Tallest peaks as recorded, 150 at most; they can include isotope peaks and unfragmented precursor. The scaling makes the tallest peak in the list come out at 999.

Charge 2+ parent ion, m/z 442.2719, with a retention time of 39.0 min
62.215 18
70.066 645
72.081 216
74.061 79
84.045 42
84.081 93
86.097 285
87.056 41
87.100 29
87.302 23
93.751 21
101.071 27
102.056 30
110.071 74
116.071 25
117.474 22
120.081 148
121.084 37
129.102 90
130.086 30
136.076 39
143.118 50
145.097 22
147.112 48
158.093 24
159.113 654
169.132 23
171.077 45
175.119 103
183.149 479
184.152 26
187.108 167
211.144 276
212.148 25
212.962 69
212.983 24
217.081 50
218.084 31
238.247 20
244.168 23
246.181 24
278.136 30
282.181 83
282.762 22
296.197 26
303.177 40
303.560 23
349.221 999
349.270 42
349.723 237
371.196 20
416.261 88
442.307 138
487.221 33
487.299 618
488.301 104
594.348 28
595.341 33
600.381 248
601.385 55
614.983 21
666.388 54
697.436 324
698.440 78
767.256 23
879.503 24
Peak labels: y1 +R 175.119, y2 +Q 303.177, y3 +L 416.261, y4 +A 487.299, y5 +L 600.381, y6 +P 697.436, y6(2+) 349.221, b2 +SV 187.108, y1-NH3 158.093, a2 159.113, int PL-CO 183.149, int PL 211.144, int PLA 282.181, imm P 70.066, imm V 72.081, imm Q-NH3 84.045, imm L/I 86.097, imm Q 101.071, imm L/I iso1 87.100, int PL-CO iso1 184.152, int PL iso1 212.148, y6(2+) iso1 349.723, y4 iso1 488.301, y5 iso1 601.385, y6 iso1 698.440
Leading candidate: SVPLALQR (near certain)
Modified residues: none
Monoisotopic mass: 882.5287 Da
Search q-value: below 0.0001
Species: Bos taurus

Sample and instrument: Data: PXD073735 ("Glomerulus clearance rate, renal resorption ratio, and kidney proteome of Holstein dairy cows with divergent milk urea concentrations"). The sample was obtained from Bos taurus. Sample details: strain: German Holstein; material: kidney cortex and medulla; medium: total mixed ration, 15% crude protein. Enzyme: trypsin. Which instrument? Q Exactive HF.